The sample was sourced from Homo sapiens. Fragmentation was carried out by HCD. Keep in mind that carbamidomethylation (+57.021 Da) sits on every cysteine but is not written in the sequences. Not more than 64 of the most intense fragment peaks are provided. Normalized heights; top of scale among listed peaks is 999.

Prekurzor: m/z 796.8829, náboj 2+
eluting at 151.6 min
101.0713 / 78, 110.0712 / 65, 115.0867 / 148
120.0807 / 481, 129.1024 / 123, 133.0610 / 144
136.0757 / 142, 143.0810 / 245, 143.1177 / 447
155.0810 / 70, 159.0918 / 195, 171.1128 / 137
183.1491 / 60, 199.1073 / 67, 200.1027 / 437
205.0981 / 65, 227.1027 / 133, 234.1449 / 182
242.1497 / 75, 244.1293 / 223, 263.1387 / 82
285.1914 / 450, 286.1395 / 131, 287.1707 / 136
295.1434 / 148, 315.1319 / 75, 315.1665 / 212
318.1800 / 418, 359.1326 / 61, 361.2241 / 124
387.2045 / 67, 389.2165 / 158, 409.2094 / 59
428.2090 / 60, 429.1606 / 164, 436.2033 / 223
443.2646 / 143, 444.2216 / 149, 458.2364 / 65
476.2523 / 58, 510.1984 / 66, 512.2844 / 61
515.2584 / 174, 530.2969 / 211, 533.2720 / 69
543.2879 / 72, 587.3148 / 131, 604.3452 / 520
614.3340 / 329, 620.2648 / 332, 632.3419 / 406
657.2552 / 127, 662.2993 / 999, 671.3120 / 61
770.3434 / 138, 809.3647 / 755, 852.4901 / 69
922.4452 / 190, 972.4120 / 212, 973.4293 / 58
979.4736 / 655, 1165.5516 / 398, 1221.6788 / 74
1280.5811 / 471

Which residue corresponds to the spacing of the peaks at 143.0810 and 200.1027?
The residue mass of glycine (G) is 57.0215, which matches the gap of 57.0217.

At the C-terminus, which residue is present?
Lysine, i.e. K.

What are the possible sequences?
AAGIDWGIFPESDSK, probability 99%

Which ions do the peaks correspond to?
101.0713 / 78 ?, 110.0712 / 65 ?, 115.0867 / 148 a2+
120.0807 / 481 imm(F), 129.1024 / 123 y1-H2O+, 133.0610 / 144 ?
136.0757 / 142 ?, 143.0810 / 245 b2+, 143.1177 / 447 GI-CO internal
155.0810 / 70 ?, 159.0918 / 195 imm(W), 171.1128 / 137 GI internal
183.1491 / 60 ?, 199.1073 / 67 PE-CO internal, 200.1027 / 437 b3+
205.0981 / 65 ?, 227.1027 / 133 PE internal, 234.1449 / 182 y2+
242.1497 / 75 AGI internal, 244.1293 / 223 ?, 263.1387 / 82 ?
285.1914 / 450 ?, 286.1395 / 131 GID internal, 287.1707 / 136 ?
295.1434 / 148 ?, 315.1319 / 75 ?, 315.1665 / 212 ?
318.1800 / 418 GIF internal, 359.1326 / 61 DWG internal, 361.2241 / 124 ?
387.2045 / 67 ?, 389.2165 / 158 ?, 409.2094 / 59 ?
428.2090 / 60 b5+, 429.1606 / 164 PESD internal, 436.2033 / 223 y4+
443.2646 / 143 ?, 444.2216 / 149 ?, 458.2364 / 65 ?
476.2523 / 58 ?, 510.1984 / 66 ?, 512.2844 / 61 ?
515.2584 / 174 ?, 530.2969 / 211 ?, 533.2720 / 69 ?
543.2879 / 72 ?, 587.3148 / 131 ?, 604.3452 / 520 ?
614.3340 / 329 ?, 620.2648 / 332 ?, 632.3419 / 406 ?
657.2552 / 127 ?, 662.2993 / 999 y6+, 671.3120 / 61 b7+
770.3434 / 138 ?, 809.3647 / 755 y7+, 852.4901 / 69 ?
922.4452 / 190 y8+, 972.4120 / 212 ?, 973.4293 / 58 ?
979.4736 / 655 y9+, 1165.5516 / 398 y10+, 1221.6788 / 74 ?
1280.5811 / 471 y11+

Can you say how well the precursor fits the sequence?
We calculate m/z 796.8832, so the error is -0.4 ppm.

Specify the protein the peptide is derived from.
CDK5 regulatory subunit-associated protein 3 (CDK5RAP3, Q96JB5), residues 289 to 303.

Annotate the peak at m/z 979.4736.
The peak at m/z 979.4736 comes from y9+, that is, the last 9 residues (GIFPESDSK), charge 1+.

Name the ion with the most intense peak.
What appears at m/z 662.2993 is y6+, namely the last 6 residues (PESDSK), charge 1+.